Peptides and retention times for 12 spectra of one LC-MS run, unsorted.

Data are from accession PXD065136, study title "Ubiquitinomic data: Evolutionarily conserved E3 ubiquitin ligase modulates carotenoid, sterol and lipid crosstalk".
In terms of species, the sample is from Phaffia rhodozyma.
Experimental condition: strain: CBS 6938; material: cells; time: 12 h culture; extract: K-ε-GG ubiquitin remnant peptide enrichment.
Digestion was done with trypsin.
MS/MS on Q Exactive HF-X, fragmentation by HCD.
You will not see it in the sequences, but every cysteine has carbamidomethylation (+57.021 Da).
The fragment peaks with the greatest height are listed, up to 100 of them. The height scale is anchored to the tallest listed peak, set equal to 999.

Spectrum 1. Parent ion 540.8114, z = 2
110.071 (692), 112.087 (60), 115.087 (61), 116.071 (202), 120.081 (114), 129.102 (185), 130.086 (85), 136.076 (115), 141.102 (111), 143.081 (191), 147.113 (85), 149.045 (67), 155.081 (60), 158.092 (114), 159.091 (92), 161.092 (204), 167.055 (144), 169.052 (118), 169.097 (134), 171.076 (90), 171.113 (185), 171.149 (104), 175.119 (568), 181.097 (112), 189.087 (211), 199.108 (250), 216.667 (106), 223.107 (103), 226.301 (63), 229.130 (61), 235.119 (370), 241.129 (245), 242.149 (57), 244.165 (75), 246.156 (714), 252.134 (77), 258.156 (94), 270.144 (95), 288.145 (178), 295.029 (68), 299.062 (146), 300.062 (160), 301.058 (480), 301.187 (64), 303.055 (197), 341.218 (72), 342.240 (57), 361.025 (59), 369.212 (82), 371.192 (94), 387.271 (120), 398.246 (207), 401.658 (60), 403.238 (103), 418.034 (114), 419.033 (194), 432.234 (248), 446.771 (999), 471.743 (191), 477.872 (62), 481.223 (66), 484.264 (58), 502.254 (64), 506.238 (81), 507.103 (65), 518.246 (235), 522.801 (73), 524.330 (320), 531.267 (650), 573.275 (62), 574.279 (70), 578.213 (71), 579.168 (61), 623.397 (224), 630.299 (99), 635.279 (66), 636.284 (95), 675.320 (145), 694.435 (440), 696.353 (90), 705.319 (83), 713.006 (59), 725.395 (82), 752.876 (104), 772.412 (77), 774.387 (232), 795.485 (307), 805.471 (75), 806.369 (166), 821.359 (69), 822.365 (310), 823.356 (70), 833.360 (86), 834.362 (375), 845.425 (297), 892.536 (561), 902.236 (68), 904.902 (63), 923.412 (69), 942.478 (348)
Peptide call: STPTAVHLVR
Match confidence: 0.99
Assigned peaks: {"110.071": "imm(H)", "112.087": "imm(R-17)", "158.092": "y1-17", "161.092": "a2", "171.076": "b2-18", "175.119": "y1", "189.087": "b2", "252.134": "int PTA-18", "270.144": "int PTA", "369.212": "int PTAV", "371.192": "int TPTA", "387.271": "y3", "398.246": "y7^2", "446.771": "y8^2", "524.330": "y4", "623.397": "y5", "694.435": "y6", "795.485": "y7", "892.536": "y8"}
Recorded at 31.4 min

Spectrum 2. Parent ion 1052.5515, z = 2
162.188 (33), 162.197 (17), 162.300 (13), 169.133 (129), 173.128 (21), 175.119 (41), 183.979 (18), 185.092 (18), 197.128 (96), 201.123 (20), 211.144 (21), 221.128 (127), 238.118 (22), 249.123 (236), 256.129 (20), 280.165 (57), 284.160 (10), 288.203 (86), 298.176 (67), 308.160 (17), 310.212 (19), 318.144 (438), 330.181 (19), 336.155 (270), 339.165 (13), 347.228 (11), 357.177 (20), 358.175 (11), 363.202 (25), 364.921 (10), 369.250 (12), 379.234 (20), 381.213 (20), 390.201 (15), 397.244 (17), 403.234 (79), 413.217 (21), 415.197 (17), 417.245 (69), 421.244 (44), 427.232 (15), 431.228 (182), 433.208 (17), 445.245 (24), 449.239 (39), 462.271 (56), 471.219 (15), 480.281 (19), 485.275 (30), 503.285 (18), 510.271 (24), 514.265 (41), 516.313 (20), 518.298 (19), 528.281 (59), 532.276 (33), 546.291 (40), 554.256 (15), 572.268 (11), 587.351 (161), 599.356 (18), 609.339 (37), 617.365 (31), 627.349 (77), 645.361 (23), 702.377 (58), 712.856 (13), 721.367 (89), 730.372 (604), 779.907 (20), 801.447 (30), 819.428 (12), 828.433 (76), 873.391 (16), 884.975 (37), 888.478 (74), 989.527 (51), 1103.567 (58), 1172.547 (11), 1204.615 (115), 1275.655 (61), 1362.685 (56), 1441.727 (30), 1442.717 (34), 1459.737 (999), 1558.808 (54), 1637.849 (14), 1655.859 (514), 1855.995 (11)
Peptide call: TFSLPVPSATNTSVDAVEIR
Match confidence: 0.99
Assigned peaks: {"169.133": "int PV-28", "173.128": "int SL-28", "175.119": "y1", "185.092": "int PS", "197.128": "int PV", "201.123": "int SL", "211.144": "int LP", "221.128": "a2", "238.118": "int PSA-18", "249.123": "b2", "256.129": "int PSA", "280.165": "int SLP-18", "284.160": "int VPS", "288.203": "y2", "298.176": "int SLP", "308.160": "a3", "310.212": "int LPV", "318.144": "b3-18", "336.155": "b3", "357.177": "int PSAT", "381.213": "int PVPS", "397.244": "int SLPV", "417.245": "y3", "421.244": "a4", "431.228": "b4-18", "445.245": "int FSLP", "449.239": "b4", "471.219": "int PSATN", "516.313": "y4", "518.298": "a5", "528.281": "b5-18", "546.291": "b5", "572.268": "int PSATNT", "587.351": "y5", "617.365": "a6", "627.349": "b6-18", "645.361": "b6", "702.377": "y6", "721.367": "y14-18^2", "730.372": "y14^2", "779.907": "y15^2", "801.447": "y7", "819.428": "y16-18^2", "828.433": "y16^2", "884.975": "y17^2", "888.478": "y8", "989.527": "y9", "1103.567": "y10", "1204.615": "y11", "1275.655": "y12", "1362.685": "y13", "1441.727": "y14-18", "1442.717": "y14-17", "1459.737": "y14", "1558.808": "y15", "1637.849": "y16-18", "1655.859": "y16"}
Recorded at 85.5 min

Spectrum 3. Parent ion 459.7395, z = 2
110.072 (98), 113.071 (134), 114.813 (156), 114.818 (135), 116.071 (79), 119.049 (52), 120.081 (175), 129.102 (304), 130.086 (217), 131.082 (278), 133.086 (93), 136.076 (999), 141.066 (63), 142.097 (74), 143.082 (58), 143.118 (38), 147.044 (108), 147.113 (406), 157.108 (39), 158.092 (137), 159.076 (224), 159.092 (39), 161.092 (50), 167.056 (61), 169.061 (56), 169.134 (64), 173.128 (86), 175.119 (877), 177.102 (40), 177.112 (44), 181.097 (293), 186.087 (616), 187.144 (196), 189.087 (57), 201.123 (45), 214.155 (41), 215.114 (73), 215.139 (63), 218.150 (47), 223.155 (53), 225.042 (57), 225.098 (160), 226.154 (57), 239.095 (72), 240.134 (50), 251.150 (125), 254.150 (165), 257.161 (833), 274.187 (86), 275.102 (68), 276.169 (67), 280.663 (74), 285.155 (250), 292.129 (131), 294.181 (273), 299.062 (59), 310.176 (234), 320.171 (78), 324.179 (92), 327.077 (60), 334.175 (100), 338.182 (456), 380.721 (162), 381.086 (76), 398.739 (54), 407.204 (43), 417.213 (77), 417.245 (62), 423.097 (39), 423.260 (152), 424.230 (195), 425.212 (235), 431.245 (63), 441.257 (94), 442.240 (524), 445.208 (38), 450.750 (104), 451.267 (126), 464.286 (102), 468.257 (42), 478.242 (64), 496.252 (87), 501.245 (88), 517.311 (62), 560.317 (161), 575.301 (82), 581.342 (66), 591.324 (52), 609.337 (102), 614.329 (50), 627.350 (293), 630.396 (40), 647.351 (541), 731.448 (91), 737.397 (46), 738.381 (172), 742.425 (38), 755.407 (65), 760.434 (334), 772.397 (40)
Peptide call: YQYGIFK
Match confidence: 0.99
Assigned peaks: {"120.081": "imm(F)", "129.102": "y1-18", "130.086": "y1-17", "136.076": "imm(Y)", "147.113": "y1", "275.102": "b2-17", "276.169": "y2-18", "292.129": "b2", "294.181": "y2", "464.286": "y4", "627.350": "y5", "738.381": "y6-17", "755.407": "y6"}
Recorded at 61.3 min

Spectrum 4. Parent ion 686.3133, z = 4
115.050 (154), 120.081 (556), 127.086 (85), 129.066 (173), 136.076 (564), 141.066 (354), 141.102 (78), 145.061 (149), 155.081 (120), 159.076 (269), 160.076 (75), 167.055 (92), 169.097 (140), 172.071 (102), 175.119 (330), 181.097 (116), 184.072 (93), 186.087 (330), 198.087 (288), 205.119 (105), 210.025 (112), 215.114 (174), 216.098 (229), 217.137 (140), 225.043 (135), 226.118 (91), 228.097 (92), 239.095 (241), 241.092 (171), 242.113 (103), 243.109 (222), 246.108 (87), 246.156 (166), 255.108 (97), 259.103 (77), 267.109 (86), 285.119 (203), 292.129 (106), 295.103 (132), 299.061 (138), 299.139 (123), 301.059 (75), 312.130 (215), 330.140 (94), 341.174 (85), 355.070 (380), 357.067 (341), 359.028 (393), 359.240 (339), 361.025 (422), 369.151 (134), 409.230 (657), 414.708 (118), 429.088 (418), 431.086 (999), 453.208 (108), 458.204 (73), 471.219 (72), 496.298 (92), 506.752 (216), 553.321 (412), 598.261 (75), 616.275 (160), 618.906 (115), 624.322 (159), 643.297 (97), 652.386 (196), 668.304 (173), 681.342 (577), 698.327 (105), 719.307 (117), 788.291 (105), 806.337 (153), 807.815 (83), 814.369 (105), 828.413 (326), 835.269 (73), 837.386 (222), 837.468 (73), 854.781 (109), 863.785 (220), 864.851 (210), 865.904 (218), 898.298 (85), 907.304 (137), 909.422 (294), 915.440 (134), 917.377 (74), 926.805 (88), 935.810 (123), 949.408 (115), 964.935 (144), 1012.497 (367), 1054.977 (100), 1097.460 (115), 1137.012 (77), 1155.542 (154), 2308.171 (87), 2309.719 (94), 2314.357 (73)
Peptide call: TGSGPAYYQSGPPHSQDPSFGSQPHR
Match confidence: 0.99
Assigned peaks: {"120.081": "imm(F)", "136.076": "imm(Y)", "141.066": "b2-18", "159.076": "b2", "175.119": "y1", "205.119": "y3^2", "226.118": "int GPA", "228.097": "b3-18", "242.113": "int SGP", "246.108": "b3", "285.119": "b4-18", "292.129": "int SFG", "341.174": "y6^2", "409.230": "y3", "414.708": "y7^2", "453.208": "b6-18", "471.219": "b6", "506.752": "y9^2", "616.275": "b7-18", "624.322": "y5", "681.342": "y6", "828.413": "y7", "837.386": "y15^2", "865.904": "y16^2", "909.422": "y17^2", "915.440": "y8", "949.408": "b19-17^2", "964.935": "y18-17^2", "1012.497": "y9", "1054.977": "y19^2"}
Recorded at 45.4 min

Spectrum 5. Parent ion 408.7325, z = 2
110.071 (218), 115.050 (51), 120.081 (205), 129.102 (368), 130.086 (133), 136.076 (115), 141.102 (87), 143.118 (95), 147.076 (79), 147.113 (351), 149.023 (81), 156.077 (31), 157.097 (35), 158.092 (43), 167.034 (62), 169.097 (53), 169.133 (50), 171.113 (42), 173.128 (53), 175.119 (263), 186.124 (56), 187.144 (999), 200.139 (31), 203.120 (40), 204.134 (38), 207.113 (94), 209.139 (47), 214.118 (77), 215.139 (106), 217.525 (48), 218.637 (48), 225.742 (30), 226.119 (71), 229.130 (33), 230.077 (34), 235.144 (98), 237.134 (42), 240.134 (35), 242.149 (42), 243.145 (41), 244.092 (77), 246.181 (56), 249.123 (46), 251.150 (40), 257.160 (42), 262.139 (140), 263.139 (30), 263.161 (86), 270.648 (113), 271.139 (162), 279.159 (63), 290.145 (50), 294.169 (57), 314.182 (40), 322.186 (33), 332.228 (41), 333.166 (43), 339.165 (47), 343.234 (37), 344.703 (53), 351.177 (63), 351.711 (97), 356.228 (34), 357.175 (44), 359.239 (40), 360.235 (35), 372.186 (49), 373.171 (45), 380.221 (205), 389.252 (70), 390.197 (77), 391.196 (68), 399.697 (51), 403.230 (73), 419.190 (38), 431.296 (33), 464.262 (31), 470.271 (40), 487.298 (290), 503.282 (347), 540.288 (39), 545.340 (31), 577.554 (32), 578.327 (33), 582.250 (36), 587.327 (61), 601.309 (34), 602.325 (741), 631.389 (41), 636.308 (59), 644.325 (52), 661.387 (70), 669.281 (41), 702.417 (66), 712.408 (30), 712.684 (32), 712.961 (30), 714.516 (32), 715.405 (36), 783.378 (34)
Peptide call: TLDGAIAR
Match confidence: 0.98
Assigned peaks: {"158.092": "y1-17", "175.119": "y1", "187.144": "a2", "215.139": "b2", "229.130": "y2-17", "242.149": "int GAI", "244.092": "int DGA", "357.175": "int LDGA", "359.239": "y3", "470.271": "y5-17", "487.298": "y5", "602.325": "y6", "715.405": "y7"}
Recorded at 27.4 min

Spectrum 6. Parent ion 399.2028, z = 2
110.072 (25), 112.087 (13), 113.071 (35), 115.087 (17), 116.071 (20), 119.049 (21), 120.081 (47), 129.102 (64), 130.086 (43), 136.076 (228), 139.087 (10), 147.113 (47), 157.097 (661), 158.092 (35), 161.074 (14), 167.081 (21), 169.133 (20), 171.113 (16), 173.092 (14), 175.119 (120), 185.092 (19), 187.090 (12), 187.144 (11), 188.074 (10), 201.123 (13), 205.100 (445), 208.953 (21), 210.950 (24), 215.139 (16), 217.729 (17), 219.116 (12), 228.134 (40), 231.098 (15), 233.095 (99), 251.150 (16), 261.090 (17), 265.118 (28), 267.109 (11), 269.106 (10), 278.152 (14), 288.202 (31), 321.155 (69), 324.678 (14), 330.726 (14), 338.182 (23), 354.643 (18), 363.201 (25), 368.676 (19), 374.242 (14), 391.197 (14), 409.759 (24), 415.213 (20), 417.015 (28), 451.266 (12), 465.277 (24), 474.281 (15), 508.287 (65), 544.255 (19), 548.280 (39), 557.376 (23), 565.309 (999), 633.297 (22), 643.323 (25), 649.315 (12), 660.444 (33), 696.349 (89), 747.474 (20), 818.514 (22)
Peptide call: TMGGLYR
Match confidence: 0.99
Assigned peaks: {"112.087": "imm(R-17)", "136.076": "imm(Y)", "158.092": "y1-17", "171.113": "int GL", "175.119": "y1", "205.100": "a2", "228.134": "int GGL", "233.095": "b2", "321.155": "y2-17", "338.182": "y2", "391.197": "int GGLY", "451.266": "y3", "508.287": "y4", "548.280": "y5-17", "565.309": "y5", "696.349": "y6"}
Recorded at 32.2 min

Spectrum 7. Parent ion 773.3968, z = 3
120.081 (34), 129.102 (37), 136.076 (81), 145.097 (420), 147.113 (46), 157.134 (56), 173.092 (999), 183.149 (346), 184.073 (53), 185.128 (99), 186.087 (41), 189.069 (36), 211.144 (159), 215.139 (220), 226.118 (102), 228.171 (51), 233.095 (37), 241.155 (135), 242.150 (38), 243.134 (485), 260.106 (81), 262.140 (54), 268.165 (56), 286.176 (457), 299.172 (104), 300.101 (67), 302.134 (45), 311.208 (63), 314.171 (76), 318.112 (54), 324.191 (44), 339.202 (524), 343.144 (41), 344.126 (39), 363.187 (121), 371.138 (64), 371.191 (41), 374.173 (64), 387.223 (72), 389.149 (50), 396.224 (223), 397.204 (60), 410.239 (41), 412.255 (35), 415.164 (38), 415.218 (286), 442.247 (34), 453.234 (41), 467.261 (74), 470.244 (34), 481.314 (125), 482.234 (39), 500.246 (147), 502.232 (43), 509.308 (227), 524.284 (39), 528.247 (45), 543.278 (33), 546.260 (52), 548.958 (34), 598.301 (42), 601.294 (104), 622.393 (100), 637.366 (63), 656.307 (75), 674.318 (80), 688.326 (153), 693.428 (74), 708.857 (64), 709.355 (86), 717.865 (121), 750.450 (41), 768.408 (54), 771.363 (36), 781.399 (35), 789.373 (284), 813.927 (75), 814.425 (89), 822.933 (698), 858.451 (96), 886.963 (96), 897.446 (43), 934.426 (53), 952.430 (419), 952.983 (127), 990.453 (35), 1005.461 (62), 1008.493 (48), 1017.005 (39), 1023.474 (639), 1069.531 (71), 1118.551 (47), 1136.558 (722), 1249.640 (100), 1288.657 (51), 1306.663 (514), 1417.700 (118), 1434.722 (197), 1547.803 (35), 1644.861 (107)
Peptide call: TALEMGAPIQGIIAYTSTHTDK
Match confidence: 0.99
Assigned peaks: {"129.102": "y1-18", "136.076": "imm(Y)", "145.097": "a2", "147.113": "y1", "157.134": "int AL-28", "173.092": "b2", "183.149": "int PI-28", "185.128": "int AL", "186.087": "int QG", "189.069": "int MG", "211.144": "int PI", "215.139": "int LE-28", "226.118": "int GAP", "242.150": "int IQ", "243.134": "int LE", "260.106": "int MGA", "262.140": "y2", "268.165": "b3-18", "286.176": "b3", "299.172": "int IQG", "300.101": "int EMG-18", "314.171": "int ALE", "318.112": "int EMG", "339.202": "int PIQ", "363.187": "y3", "374.173": "int LEM", "387.223": "a4", "389.149": "int EMGA", "396.224": "int PIQG", "397.204": "b4-18", "410.239": "int APIQ", "412.255": "int IQGI", "415.218": "b4", "482.234": "y4-18", "500.246": "y4", "509.308": "int PIQGI", "528.247": "b5-18", "546.260": "b5", "601.294": "y5", "622.393": "int PIQGII", "656.307": "b7-18", "674.318": "b7", "688.326": "y6", "708.857": "y13-18^2", "709.355": "y13-17^2", "717.865": "y13^2", "771.363": "b8", "789.373": "y7", "813.927": "y15-18^2", "814.425": "y15-17^2", "822.933": "y15^2", "858.451": "y16^2", "886.963": "y17^2", "934.426": "y8-18", "952.430": "y8", "1005.461": "y9-18", "1008.493": "y19-17^2", "1017.005": "y19^2", "1023.474": "y9", "1069.531": "b11", "1118.551": "y10-18", "1136.558": "y10", "1249.640": "y11", "1288.657": "y12-18", "1306.663": "y12", "1417.700": "y13-17", "1434.722": "y13", "1547.803": "y14", "1644.861": "y15"}
Recorded at 87.2 min

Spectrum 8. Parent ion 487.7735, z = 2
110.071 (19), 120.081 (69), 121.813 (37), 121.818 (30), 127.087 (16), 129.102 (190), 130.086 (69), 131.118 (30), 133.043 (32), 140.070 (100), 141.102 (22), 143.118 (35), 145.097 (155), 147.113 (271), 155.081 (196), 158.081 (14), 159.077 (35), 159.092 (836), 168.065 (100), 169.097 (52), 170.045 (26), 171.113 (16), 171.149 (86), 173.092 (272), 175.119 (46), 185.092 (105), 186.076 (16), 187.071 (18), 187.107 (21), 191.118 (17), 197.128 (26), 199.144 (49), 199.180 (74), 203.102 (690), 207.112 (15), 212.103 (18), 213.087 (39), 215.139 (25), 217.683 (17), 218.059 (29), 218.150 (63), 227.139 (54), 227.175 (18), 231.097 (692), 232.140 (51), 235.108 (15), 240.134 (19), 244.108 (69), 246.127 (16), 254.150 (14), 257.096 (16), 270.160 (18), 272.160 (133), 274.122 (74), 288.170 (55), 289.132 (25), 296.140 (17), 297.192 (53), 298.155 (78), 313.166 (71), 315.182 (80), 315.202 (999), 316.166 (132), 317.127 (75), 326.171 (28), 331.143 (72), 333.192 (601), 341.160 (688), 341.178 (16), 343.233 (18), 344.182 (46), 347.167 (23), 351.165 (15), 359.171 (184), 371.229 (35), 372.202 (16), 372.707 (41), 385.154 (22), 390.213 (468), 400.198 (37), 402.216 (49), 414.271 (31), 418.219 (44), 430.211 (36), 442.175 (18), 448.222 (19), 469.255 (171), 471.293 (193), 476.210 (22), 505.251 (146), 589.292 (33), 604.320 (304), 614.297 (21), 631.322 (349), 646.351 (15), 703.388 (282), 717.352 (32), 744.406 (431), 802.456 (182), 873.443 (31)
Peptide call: TAVVVSGWR
Match confidence: 0.98
Assigned peaks: {"145.097": "a2", "155.081": "b2-18", "159.092": "imm(W)", "173.092": "b2", "175.119": "y1", "254.150": "b3-18", "272.160": "b3", "331.143": "int SGW", "343.233": "a4", "371.229": "b4", "418.219": "y3", "430.211": "int VSGW", "505.251": "y4", "604.320": "y5", "703.388": "y6", "802.456": "y7"}
Recorded at 52.7 min

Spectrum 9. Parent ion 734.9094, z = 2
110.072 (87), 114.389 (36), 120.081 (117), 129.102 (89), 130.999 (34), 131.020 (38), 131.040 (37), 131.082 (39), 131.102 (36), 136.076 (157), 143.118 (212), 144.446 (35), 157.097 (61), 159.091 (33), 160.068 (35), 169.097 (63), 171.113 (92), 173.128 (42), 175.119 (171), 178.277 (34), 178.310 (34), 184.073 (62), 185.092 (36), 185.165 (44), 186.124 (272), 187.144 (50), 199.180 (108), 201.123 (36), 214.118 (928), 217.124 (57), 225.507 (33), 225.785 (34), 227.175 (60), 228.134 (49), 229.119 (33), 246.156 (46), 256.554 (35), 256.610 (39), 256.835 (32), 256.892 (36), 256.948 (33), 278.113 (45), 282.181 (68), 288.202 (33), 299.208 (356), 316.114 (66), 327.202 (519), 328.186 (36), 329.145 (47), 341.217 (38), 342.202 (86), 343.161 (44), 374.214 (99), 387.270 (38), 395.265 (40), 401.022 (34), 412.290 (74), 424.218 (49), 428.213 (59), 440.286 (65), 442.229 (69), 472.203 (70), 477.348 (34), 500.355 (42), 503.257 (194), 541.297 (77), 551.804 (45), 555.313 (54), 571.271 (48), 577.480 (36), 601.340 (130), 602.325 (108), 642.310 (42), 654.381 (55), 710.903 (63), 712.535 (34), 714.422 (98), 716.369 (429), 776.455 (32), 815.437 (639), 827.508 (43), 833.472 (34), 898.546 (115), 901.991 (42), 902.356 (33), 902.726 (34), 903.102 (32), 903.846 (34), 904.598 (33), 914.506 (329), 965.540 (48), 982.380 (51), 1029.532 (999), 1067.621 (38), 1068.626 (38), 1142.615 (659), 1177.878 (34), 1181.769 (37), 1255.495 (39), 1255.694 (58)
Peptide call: GGVIIDVVNVEQAR
Match confidence: 0.99
Assigned peaks: {"129.102": "int GV-28", "157.097": "int GV", "175.119": "y1", "186.124": "a3", "199.180": "int II-28", "201.123": "int ID-28", "214.118": "b3", "227.175": "int II", "229.119": "int ID", "246.156": "y2", "299.208": "a4", "327.202": "b4", "328.186": "int IDV", "329.145": "int EQA", "342.202": "int IID", "343.161": "int NVE", "374.214": "y3", "412.290": "a5", "428.213": "int DVVN", "440.286": "b5", "442.229": "int VNVE", "503.257": "y4", "555.313": "b6", "602.325": "y5", "654.381": "b7", "716.369": "y6", "815.437": "y7", "914.506": "y8", "1029.532": "y9", "1142.615": "y10", "1255.694": "y11"}
Recorded at 81.6 min

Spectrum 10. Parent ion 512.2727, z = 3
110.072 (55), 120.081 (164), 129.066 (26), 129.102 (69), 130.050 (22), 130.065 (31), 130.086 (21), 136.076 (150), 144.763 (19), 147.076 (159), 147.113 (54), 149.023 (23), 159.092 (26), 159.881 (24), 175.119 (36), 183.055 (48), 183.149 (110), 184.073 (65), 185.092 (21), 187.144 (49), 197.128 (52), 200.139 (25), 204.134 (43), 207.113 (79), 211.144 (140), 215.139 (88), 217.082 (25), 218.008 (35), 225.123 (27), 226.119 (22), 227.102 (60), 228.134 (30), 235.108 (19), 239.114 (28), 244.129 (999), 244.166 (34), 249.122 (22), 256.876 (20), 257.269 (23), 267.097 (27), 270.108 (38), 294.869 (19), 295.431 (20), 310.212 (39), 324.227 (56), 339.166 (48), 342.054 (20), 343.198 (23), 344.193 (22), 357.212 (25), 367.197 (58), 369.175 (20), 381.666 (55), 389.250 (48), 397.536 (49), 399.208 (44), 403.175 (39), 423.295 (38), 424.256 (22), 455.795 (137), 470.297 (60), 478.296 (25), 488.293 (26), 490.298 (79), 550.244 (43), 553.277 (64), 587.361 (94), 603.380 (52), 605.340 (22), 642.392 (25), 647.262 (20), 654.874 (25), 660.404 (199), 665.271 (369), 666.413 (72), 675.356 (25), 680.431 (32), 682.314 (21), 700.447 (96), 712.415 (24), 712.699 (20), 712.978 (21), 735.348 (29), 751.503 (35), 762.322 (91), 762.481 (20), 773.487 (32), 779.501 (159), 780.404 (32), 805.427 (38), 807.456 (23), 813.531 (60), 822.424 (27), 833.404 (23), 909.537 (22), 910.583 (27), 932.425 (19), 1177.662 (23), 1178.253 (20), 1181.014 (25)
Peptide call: RMDFDPLGLTK[GG]K
Match confidence: 0.99
Assigned peaks: {"120.081": "imm(F)", "129.102": "y1-18", "130.086": "y1-17", "147.113": "y1", "381.666": "b6^2", "389.250": "y2", "403.175": "b3", "490.298": "y3", "550.244": "b4", "603.380": "y4", "642.392": "y5-18", "647.262": "b5-18", "660.404": "y5", "665.271": "b5", "762.322": "b6", "773.487": "y6", "932.425": "b8"}
Recorded at 71.4 min

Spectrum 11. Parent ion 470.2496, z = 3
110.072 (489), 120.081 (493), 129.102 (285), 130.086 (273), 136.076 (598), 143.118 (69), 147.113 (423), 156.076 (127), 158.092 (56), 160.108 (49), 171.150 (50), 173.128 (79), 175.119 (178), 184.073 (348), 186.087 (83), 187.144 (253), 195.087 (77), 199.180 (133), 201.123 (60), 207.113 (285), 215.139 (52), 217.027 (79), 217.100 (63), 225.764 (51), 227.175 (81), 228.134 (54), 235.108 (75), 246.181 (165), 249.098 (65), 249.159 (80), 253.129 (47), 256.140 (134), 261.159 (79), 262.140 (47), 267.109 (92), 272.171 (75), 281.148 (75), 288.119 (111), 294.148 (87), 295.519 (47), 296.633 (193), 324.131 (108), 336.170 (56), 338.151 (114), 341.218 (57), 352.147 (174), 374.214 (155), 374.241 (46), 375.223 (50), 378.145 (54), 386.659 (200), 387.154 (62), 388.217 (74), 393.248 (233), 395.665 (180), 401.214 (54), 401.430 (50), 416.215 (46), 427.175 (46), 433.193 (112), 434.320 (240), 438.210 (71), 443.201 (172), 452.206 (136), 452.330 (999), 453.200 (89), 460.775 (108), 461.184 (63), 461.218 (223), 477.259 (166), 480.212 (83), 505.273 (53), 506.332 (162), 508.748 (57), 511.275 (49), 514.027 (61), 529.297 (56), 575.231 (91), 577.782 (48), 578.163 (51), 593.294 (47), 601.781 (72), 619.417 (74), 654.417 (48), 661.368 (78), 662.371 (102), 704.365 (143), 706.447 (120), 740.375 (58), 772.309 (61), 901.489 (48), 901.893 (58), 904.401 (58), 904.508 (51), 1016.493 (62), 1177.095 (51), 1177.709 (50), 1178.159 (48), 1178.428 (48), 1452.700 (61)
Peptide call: [Acetyl]-SHGHNQSIIFVK
Match confidence: 0.99
Assigned peaks: {"110.072": "imm(H)", "120.081": "imm(F)", "129.102": "y1-18", "130.086": "y1-17", "147.113": "y1", "246.181": "y2", "249.098": "b2-18", "267.109": "b2", "288.119": "b5^2", "324.131": "b3", "352.147": "b6^2", "374.241": "int IIF", "386.659": "b7-18^2", "387.154": "b7-17^2", "393.248": "y3", "395.665": "b7^2", "433.193": "a4", "443.201": "b8-18^2", "452.206": "b8^2", "461.184": "b4", "506.332": "y4", "508.748": "b9^2", "575.231": "b5", "619.417": "y5", "706.447": "y6", "772.309": "b7-18", "1016.493": "b9"}
Recorded at 43.6 min

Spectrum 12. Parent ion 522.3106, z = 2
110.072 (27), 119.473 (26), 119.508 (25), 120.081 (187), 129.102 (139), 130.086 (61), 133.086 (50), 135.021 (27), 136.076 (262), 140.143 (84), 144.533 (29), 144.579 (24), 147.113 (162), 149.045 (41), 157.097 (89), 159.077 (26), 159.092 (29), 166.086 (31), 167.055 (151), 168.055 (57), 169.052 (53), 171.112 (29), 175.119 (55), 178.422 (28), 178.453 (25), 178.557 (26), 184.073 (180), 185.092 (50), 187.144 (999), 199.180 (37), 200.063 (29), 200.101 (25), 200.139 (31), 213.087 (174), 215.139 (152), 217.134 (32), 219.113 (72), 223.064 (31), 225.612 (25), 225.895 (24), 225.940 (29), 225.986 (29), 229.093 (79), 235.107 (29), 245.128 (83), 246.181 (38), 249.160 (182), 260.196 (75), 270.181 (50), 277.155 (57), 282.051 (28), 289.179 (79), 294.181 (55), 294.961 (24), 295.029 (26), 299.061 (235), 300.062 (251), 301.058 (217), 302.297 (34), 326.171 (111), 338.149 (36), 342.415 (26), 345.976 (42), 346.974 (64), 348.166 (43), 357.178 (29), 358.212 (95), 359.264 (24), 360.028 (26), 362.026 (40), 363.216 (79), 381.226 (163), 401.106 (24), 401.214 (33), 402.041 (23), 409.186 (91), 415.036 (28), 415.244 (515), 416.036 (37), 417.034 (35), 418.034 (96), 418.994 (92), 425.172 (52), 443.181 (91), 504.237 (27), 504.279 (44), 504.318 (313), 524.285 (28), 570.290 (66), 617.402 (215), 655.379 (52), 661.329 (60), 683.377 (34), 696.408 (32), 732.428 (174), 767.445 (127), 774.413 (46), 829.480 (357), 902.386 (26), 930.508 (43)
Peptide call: TLPDLPFLK
Match confidence: 0.99
Assigned peaks: {"120.081": "imm(F)", "129.102": "y1-18", "130.086": "y1-17", "147.113": "y1", "187.144": "a2", "215.139": "b2", "260.196": "y2", "294.181": "b3-18", "326.171": "int LPD", "358.212": "int LPF", "415.244": "y7^2", "504.318": "y4", "570.290": "int PDLPF", "617.402": "y5", "683.377": "int PDLPFL", "732.428": "y6", "829.480": "y7"}
Recorded at 87.1 min